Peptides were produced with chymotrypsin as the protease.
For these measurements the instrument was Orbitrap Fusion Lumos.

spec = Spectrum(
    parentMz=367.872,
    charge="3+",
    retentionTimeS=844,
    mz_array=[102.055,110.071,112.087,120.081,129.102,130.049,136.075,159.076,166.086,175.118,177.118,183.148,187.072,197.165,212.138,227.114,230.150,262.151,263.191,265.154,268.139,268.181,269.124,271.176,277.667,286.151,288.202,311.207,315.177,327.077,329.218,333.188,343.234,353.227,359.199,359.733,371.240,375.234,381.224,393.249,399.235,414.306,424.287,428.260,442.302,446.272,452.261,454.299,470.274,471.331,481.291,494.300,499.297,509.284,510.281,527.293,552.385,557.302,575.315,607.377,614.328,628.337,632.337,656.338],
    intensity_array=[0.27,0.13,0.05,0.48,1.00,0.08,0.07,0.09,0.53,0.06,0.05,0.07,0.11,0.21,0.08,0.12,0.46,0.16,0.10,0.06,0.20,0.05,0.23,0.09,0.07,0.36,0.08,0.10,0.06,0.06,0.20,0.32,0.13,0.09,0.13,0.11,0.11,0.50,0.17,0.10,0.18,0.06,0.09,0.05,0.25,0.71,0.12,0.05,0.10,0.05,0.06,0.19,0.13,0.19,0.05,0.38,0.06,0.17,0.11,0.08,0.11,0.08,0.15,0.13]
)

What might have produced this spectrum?
1) ERIAGEASRL - firm, 99%

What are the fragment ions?
446.272 [y4], 375.234 [y3], 527.293 [b5], 286.151 [b2], 102.055 [a1], 269.124 [b2-NH3], 268.139 [b2-H2O], 509.284 [b5-H2O], 399.235 [b3], 381.224 [b3-H2O], 557.302 [y5-H2O], 632.337 [y6], 499.297 [a5], 656.338 [b6], 452.261 [b4-H2O], 614.328 [y6-H2O], 187.072 [internal GE], 371.240 [a3], 575.315 [y5], 470.274 [b4], 271.176 [y2-NH3], 159.076 [internal AS], 628.337 [a6], 288.202 [y2], 315.177 [internal ASR], 112.087 [immonium R-NH3], 428.260 [y4-H2O]

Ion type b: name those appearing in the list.
b2, b3, b4, b5 and b6.

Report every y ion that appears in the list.
y2, y3, y4, y5 and y6.